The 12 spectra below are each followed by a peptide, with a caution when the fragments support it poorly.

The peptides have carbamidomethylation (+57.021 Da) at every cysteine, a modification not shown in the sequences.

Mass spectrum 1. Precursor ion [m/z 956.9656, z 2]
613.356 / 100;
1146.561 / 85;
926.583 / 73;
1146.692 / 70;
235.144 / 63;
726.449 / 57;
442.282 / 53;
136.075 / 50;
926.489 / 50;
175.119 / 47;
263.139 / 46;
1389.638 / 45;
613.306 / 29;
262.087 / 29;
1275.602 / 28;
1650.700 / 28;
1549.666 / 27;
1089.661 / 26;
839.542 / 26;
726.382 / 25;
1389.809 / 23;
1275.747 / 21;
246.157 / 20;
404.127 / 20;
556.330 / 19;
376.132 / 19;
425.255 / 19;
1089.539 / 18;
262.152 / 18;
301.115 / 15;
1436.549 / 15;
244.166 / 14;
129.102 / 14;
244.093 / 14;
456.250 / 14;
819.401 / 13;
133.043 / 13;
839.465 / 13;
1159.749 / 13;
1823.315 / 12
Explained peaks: 175.119 (y1), 246.157 (y2), 442.282 (y4), 556.330 (y5), 263.139 (b2), 425.255 (y4-NH3), 235.144 (a2), 301.115 (int. NEG), 376.132 (int. TCN), 404.127 (int. CNE), 133.043 (C(cam) immonium), 136.075 (Y immonium)
Shortlist: {"VYTCNEGYSLIGNPVAR": "90%"}

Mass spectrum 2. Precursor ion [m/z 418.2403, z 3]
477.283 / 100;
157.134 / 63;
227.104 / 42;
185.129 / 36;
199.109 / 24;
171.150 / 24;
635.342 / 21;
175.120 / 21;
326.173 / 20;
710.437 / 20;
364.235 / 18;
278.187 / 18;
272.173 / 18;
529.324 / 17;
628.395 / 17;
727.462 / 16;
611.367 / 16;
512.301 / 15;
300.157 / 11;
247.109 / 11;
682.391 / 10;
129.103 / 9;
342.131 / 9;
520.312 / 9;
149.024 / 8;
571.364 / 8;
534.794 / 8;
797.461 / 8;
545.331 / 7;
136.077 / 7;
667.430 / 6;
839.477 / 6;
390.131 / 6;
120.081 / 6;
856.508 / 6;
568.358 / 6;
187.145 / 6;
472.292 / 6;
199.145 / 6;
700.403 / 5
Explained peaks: 175.120 (y1), 272.173 (y2), 529.324 (y4), 628.395 (y5), 727.462 (y6), 364.235 (y6++), 856.508 (y7), 477.283 (y8++), 534.794 (y9++), 185.129 (b2), 300.157 (b3), 512.301 (y4-NH3), 611.367 (y5-NH3), 710.437 (y6-NH3), 839.477 (y7-NH3), 157.134 (a2), 171.150 (int. VV-CO), 199.109 (int. PE-CO), 199.145 (int. VV), 227.104 (int. PE), 326.173 (int. PEV), 342.131 (int. DPE), 682.391 (int. PEVVTR)
Shortlist: {"LADPEVVTRPR": "99%"}

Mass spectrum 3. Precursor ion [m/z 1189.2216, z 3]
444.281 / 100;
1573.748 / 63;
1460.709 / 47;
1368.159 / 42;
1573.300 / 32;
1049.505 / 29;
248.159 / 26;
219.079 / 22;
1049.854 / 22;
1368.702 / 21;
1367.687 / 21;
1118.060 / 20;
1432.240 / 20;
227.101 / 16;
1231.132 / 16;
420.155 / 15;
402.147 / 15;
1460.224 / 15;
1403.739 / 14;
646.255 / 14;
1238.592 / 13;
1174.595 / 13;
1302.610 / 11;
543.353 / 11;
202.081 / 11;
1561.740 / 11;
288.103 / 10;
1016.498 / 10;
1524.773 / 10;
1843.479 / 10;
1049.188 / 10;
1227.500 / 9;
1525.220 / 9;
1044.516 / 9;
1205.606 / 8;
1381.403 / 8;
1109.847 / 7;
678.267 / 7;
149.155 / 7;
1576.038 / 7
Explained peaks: 248.159 (y2), 444.281 (y4), 543.353 (y5), 1016.498 (y18++), 1368.159 (y25++), 1460.709 (y28++), 1525.220 (y29++), 1573.748 (y30++), 219.079 (b2), 420.155 (b4), 646.255 (b6), 288.103 (b3-H2O), 402.147 (b4-H2O), 202.081 (int. SN), 227.101 (int. PE)
Shortlist: {"MSSNPEGGAGSELIFGGYDHSHFSGSLN(+0.98)WVPVTK": "65%", "MSSNPEGGAGSELIFGGYDHSHFSGSLNWVPVTK as its M+1 isotope": "20%"}

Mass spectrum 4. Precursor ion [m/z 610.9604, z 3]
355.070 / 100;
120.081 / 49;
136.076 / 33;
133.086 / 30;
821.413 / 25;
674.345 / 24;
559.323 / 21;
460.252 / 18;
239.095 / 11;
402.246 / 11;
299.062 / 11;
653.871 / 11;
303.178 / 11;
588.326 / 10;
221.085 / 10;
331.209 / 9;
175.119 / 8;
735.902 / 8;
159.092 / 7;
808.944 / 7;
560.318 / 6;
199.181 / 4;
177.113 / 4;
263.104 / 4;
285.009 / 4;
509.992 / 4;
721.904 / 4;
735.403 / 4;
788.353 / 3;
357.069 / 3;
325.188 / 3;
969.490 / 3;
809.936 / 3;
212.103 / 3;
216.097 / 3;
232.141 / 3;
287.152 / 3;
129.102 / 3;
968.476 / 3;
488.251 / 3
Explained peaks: 175.119 (y1), 232.141 (y2), 331.209 (y3), 460.252 (y4), 559.323 (y5), 674.345 (y6), 821.413 (y7), 968.476 (y8), 120.081 (F immonium), 136.076 (Y immonium)
Shortlist: {"(+43.01)-QTVGGVN(+0.98)YFFDVEVGR": "65%", "(+43.01)-Q(+0.98)TVGGVNYFFDVEVGR": "35%"}

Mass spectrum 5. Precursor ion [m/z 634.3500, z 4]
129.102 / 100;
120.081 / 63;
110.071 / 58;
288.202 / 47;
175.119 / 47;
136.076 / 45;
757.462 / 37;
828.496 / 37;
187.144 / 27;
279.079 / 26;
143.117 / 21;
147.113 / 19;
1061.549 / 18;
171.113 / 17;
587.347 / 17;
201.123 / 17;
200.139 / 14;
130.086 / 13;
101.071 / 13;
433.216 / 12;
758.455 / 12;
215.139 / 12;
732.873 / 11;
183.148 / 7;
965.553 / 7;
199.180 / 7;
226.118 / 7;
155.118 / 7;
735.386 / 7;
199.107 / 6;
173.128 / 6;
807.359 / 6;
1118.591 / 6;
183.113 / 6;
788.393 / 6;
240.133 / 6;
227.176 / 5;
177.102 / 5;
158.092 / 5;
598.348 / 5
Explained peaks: 175.119 (y1), 288.202 (y2), 587.347 (y5), 757.462 (y7), 828.496 (y8), 965.553 (y9), 1061.549 (y19++), 200.139 (b2), 735.386 (b13++), 158.092 (y1-NH3), 183.113 (b2-NH3), 101.071 (Q immonium), 110.071 (H immonium)
Shortlist: {"KAVLSAEQLRDEEVHAGLGELLR as its M+1 isotope": "90%"}

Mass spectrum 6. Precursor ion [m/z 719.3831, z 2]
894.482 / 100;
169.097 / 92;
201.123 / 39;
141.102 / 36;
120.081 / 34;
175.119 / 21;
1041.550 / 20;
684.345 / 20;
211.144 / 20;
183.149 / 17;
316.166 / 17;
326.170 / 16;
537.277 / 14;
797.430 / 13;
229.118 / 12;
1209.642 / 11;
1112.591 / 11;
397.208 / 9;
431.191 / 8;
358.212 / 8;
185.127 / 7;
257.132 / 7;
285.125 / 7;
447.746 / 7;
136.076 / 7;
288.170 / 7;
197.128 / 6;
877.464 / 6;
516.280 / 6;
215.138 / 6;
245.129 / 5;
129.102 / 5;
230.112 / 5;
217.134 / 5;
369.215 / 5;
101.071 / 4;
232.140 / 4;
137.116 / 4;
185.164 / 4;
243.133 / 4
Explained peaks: 175.119 (y1), 232.140 (y2), 537.277 (y5), 684.345 (y6), 797.430 (y7), 894.482 (y8), 447.746 (y8++), 1041.550 (y9), 1112.591 (y10), 1209.642 (y11), 229.118 (b2), 326.170 (b3), 397.208 (b4), 877.464 (y8-NH3), 201.123 (a2), 369.215 (a4), 141.102 (int. PA-CO), 169.097 (int. PA), 183.149 (int. LP-CO), 211.144 (int. LP), 217.134 (int. FP-CO), 245.129 (int. FP), 316.166 (int. PAF), 358.212 (int. FPL), 516.280 (int. PLFSA), 120.081 (F immonium)
Shortlist: {"DLPAFPLFSAFGR": "99%"}

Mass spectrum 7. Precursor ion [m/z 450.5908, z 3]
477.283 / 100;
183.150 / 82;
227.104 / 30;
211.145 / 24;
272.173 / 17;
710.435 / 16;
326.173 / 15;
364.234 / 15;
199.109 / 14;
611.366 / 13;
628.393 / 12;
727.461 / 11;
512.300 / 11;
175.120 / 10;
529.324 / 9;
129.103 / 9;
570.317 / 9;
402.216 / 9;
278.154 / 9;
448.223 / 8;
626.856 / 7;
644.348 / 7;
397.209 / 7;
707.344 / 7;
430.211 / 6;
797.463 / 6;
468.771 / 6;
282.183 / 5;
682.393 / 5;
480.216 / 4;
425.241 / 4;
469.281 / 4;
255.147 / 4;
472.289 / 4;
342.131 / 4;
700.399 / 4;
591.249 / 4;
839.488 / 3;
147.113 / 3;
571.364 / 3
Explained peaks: 175.120 (y1), 272.173 (y2), 529.324 (y4), 628.393 (y5), 727.461 (y6), 364.234 (y6++), 477.283 (y8++), 570.317 (y10++), 626.856 (y11++), 211.145 (b2), 282.183 (b3), 397.209 (b4), 255.147 (y2-NH3), 512.300 (y4-NH3), 611.366 (y5-NH3), 710.435 (y6-NH3), 468.771 (y8-NH3++), 183.150 (a2), 199.109 (int. PE-CO), 227.104 (int. PE), 326.173 (int. PEV), 342.131 (int. DPE), 425.241 (int. PEVV), 682.393 (int. PEVVTR)
Shortlist: {"PLADPEVVTRPR": "99%"}

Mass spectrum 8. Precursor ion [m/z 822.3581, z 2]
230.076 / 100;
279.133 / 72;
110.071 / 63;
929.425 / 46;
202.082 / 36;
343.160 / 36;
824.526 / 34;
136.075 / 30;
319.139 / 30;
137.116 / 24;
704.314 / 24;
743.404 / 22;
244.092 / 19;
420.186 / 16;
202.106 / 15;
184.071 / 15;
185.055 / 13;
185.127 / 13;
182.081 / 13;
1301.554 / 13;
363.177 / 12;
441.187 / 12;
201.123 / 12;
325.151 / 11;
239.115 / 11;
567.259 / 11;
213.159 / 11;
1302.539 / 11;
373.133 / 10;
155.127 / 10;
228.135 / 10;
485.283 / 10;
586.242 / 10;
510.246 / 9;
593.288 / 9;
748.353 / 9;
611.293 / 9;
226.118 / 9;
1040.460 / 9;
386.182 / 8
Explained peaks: 182.081 (y1), 319.139 (y2), 420.186 (y3), 567.259 (y4), 704.314 (y5), 929.425 (y7), 1301.554 (y10), 230.076 (b2), 343.160 (b3), 586.242 (b5), 1040.460 (y8-H2O), 325.151 (b3-H2O), 202.082 (a2), 226.118 (int. PQ), 228.135 (int. LN), 239.115 (int. TH), 244.092 (int. NE), 363.177 (int. PQH), 373.133 (int. NEE), 386.182 (int. HFT), 510.246 (int. PQHF), 611.293 (int. PQHFT), 748.353 (int. PQHFTH), 110.071 (H immonium), 136.075 (Y immonium)
Shortlist: {"NDLNEEPQHFTHY": "99%"}

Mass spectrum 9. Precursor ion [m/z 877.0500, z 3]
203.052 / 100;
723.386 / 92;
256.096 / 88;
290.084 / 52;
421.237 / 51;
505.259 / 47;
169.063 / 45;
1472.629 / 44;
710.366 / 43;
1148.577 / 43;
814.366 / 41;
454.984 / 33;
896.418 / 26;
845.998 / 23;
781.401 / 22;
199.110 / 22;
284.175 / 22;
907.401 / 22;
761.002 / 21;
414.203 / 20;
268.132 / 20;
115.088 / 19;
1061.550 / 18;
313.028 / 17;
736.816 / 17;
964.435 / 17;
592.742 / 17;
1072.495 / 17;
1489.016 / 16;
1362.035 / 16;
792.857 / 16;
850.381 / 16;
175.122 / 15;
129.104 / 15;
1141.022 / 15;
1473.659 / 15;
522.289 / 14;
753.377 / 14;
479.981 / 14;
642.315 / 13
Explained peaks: 284.175 (y2), 421.237 (y3), 522.289 (y4), 710.366 (y6), 781.401 (y7), 896.418 (y8), 792.857 (y14++), 907.401 (y16++), 203.052 (b1), 290.084 (b2), 1473.659 (b13), 129.104 (y1-H2O), 505.259 (y4-NH3), 414.203 (int. PTSQ), 642.315 (int. PTSQID)
Shortlist: {"(+42.01)-CSPTSQIDNIGEEEMDASTTHHK": "90%"}

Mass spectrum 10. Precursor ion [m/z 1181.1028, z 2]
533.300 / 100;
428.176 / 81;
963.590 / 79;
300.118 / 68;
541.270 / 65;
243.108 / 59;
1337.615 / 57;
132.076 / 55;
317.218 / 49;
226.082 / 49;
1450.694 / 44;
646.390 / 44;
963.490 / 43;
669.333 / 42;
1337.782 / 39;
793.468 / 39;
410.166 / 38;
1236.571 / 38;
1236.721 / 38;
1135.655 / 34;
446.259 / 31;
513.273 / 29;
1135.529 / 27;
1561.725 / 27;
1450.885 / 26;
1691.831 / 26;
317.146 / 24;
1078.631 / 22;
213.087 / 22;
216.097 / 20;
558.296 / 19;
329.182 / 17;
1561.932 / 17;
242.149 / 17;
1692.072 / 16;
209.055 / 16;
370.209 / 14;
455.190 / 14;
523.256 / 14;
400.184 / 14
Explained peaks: 317.218 (y3), 446.259 (y4), 533.300 (y5), 243.108 (b2), 455.190 (b4), 226.082 (b2-NH3), 300.118 (int. PDS), 329.182 (int. SQL), 370.209 (int. QLQ), 428.176 (int. QPDS)
Shortlist: {"NQPDSQLQLTTGN(+0.98)GLFLSEGLK": "35%", "NQPDSQLQ(+0.98)LTTGNGLFLSEGLK": "15%", "NQPDSQ(+0.98)LQLTTGNGLFLSEGLK": "10%"}

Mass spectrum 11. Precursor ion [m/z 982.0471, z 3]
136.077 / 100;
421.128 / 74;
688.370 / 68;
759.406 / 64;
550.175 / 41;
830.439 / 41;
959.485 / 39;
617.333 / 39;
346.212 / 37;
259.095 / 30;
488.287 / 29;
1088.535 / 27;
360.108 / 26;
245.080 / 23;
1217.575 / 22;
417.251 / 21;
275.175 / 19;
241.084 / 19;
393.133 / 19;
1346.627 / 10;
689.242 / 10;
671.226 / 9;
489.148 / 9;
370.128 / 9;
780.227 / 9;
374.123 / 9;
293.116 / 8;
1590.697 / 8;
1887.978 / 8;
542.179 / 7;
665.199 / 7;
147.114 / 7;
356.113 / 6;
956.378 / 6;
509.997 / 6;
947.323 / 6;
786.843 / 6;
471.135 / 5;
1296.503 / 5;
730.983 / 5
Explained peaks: 147.114 (y1), 275.175 (y3), 346.212 (y4), 417.251 (y5), 488.287 (y6), 617.333 (y7), 688.370 (y8), 759.406 (y9), 830.439 (y10), 959.485 (y11), 1088.535 (y12), 1217.575 (y13), 1346.627 (y14), 1590.697 (y16), 259.095 (b2), 786.843 (y16-H2O++), 241.084 (b2-H2O), 245.080 (int. ED), 293.116 (int. EY), 356.113 (int. DEE-H2O), 360.108 (int. EDD), 374.123 (int. DEE), 489.148 (int. EDDE), 136.077 (Y immonium)
Shortlist: {"EEYEDDEEEGEDEEEEEAAAEAAAGAK": "99%"}

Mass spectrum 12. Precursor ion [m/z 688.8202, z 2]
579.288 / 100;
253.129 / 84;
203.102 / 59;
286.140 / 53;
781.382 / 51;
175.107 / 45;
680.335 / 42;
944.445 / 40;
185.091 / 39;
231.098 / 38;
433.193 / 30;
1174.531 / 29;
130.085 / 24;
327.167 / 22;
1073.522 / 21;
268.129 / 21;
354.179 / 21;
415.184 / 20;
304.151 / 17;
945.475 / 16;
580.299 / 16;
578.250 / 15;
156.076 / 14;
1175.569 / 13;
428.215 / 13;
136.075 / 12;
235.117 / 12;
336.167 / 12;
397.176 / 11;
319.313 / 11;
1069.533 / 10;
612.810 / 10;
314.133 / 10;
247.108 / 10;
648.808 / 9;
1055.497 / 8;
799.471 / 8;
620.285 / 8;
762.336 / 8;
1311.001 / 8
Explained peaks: 156.076 (y1), 253.129 (y2), 354.179 (y3), 579.288 (y5), 680.335 (y6), 781.382 (y7), 944.445 (y8), 1174.531 (y10), 203.102 (b2), 304.151 (b3), 433.193 (b4), 235.117 (y2-H2O), 336.167 (y3-H2O), 185.091 (b2-H2O), 286.140 (b3-H2O), 415.184 (b4-H2O), 578.250 (b5-H2O), 175.107 (a2), 231.098 (int. TE), 327.167 (int. TPQ), 428.215 (int. TTPQ), 136.075 (Y immonium)
Shortlist: {"TTTEYTTPQTPH": "99%"}

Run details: The analysed material came from Homo sapiens. Precursor fragmentation: HCD.